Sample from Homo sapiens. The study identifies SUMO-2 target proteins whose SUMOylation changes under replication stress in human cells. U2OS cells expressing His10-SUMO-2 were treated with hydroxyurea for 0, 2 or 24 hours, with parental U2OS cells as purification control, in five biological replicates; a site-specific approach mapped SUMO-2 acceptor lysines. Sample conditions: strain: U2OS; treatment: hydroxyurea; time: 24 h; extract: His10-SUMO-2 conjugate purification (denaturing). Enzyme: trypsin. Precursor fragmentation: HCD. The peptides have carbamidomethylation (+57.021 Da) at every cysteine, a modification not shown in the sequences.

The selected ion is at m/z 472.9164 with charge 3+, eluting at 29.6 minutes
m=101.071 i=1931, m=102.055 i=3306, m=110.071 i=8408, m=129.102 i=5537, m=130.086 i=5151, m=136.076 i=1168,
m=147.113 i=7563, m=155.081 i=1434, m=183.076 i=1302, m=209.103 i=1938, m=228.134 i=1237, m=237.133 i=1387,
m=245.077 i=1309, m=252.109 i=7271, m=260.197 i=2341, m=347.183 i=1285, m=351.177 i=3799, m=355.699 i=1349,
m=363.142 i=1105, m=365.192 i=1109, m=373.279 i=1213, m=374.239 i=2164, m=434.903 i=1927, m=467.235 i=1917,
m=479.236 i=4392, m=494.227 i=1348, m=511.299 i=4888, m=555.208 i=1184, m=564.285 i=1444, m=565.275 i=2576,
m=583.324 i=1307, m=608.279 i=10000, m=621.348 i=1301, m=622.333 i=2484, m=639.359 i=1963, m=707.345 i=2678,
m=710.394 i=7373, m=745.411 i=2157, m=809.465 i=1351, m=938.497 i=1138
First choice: [Carbamyl]-AHVQEVAQHNLK, almost certain, 99%
Formula: C60H97N21O19; Calculated monoisotopic mass: 1415.7270 Da; Cleavages seen: 11 of 11; From protein: Kinectin (KTN1, Q86UP2); Taxon: Homo sapiens; Observed mass: 1415.727 Da
Identified fragments: 147.113 = y1 +K, 260.197 = y2 +L, 374.239 = y3 +N, 511.299 = y4 +H, 639.359 = y5 +Q, 710.394 = y6 +A, 355.699 = y6^2+, 809.465 = y7 +V, 938.497 = y8 +E, 583.324 = y10^2+ +VQ, 434.903 = y11^3+ +H, 252.109 = b2 +[Carbamyl]-AH, 351.177 = b3 +V, 479.236 = b4 +Q, 608.279 = b5 +E, 707.345 = b6 +V, 129.102 = y1-H2O, 130.086 = y1-NH3, 622.333 = y5-NH3, 347.183 = y6-NH3^2+, 467.235 = parent-NH3^3+, 228.134 = int VQ, 237.133 = int HV, 365.192 = int HVQ, 101.071 = imm Q, 102.055 = imm E, 110.071 = imm H